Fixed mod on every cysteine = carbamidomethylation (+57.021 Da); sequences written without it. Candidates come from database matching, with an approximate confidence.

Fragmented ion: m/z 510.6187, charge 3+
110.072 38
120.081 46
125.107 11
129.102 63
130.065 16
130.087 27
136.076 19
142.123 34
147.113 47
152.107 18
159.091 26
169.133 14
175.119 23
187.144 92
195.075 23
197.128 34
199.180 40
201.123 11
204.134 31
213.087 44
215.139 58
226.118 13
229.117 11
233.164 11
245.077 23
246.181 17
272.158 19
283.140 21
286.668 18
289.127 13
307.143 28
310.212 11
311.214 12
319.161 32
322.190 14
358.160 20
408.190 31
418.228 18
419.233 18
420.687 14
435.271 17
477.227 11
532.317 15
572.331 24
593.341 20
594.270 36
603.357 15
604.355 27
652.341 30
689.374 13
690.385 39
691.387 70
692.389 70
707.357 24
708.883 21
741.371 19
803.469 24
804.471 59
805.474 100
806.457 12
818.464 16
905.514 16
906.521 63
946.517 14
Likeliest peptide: ILDEIQDKLSEVK (confidence 90%)
Formula: C67H116N16O24
Intensity explained: 15%
Backbone bonds with an ion: 6 of 12
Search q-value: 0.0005
Peak annotations: 129.10 [y1-H2O], 130.09 [y1-NH3], 147.11 [y1], 199.18 [a2], 246.18 [y2], 652.34 [y11++], 708.88 [y12++], 818.46 [y7], 946.52 [y8]

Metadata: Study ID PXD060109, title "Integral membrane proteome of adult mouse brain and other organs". Source species: Mus musculus. The digest was prepared with trypsin.